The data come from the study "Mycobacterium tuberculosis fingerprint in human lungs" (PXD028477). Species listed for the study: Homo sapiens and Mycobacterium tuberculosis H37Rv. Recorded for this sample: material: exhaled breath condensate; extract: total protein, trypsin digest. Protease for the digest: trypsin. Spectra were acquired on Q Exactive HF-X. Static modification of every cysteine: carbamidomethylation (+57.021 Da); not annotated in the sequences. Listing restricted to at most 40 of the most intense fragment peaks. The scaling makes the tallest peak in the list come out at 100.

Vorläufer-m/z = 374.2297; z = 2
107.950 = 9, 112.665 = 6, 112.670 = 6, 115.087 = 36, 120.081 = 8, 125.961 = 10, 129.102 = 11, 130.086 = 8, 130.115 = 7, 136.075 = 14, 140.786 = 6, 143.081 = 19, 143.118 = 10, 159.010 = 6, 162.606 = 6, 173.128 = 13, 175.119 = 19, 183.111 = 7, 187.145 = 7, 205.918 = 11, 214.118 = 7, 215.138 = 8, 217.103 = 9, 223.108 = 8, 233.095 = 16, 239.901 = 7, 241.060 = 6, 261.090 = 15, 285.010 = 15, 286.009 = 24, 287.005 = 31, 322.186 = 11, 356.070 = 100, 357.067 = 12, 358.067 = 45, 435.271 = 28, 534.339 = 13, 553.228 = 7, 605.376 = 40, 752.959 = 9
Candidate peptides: {"AAAVLFR": "98%"}
PTMs: none | Formula: C35H58N10O8 | Bond coverage: 5 of 6 | Order taken from the database: none
Matched peaks: y5 = 605.376 | a2 = 115.087 | y3 = 435.271 | y1 = 175.119 | b2 = 143.081 | y4 = 534.339 | y2 = 322.186 | imm F = 120.081 | b3 = 214.118